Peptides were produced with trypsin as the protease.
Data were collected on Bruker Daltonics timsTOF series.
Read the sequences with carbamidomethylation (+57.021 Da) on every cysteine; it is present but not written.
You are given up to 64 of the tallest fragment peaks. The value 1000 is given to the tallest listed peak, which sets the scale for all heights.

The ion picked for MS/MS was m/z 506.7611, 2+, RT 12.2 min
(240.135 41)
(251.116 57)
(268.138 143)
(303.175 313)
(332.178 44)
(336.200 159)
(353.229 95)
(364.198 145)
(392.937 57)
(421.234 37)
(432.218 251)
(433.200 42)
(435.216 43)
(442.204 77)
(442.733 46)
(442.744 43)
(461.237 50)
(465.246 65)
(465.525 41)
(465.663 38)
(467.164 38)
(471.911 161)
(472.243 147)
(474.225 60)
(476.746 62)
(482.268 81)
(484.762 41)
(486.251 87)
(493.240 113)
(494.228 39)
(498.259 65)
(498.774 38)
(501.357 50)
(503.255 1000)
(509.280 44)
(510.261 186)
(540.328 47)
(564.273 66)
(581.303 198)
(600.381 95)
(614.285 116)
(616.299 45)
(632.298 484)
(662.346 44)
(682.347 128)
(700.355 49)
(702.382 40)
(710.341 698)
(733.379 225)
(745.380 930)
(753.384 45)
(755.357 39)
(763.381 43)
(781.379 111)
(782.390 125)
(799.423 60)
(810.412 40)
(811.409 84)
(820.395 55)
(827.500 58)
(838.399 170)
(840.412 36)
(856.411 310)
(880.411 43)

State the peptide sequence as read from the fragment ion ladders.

Taking the precursor at m/z 506.7611 with its charge of 2+, we get a neutral mass of 1011.508 Da.

Starting from water plus a proton (19.018), the y series reads from the C-terminus:
y ion 303.175: +284.157 = a gap, perhaps Q + R
y ion 432.218: +129.043 = E
y ion 503.255: +71.037 = A
y ion 632.298: +129.043 = E
y ion 745.380: +113.082 = L/I
Going from the last y ion to the whole peptide (MH+): 267.13 = a stretch of undetermined residues

We read the b series from the N-terminus, starting from a proton (1.007):
b ion 268.138: +267.131 = a stretch of undetermined residues
b ion 510.261: +242.123 = a gap, perhaps E + L/I, or K + N
b ion 581.303: +71.042 = A
b ion 710.341: +129.038 = E
b ion 781.379: +71.038 = A
b ion 838.399: +57.020 = G
The whole peptide (MH+ - H2O) lies 156.11 above the last b ion, matching R

These steps get as far as (267.131 Da)LEAEAGR, leaving the gaps open. Any L could be I.

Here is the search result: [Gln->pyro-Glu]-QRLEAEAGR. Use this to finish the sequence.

[Gln->pyro-Glu]-QR accounts for the 267.131 gap (calc. 267.133).
The whole peptide comes to 1011.510 Da, against 1011.508 measured.

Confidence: very high, 99%
Peak labels: 251.116 b2-NH3 | 268.138 b2 | 303.175 y3 | 353.229 a3 | 364.198 b3-NH3 | 432.218 y4 | 442.733 y8-NH3++ | 482.268 a4 | 493.240 b4-NH3 | 503.255 y5 | 510.261 b4 | 564.273 b5-NH3 | 581.303 b5 | 614.285 y6-H2O | 632.298 y6 | 682.347 a6 | 710.341 b6 | 745.380 y7 | 753.384 a7 | 781.379 b7 | 820.395 b8-H2O | 838.399 b8